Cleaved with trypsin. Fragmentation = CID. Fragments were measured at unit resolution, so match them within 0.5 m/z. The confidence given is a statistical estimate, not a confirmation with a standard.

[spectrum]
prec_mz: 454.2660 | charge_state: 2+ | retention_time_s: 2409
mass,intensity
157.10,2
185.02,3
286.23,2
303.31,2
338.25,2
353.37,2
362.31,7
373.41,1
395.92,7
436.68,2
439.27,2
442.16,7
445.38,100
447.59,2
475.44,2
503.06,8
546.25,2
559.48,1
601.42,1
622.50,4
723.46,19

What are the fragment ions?
362.31 -> y3 +SQK, 475.44 -> y4 +I, 622.50 -> y5 +F, 723.46 -> y6 +T, 185.02 -> b2 +AL, 286.23 -> b3 +T, 546.25 -> b5 +FI, 157.10 -> a2, 445.38 -> p-H2O++

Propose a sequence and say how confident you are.
ALTFISQK (prob. 99%)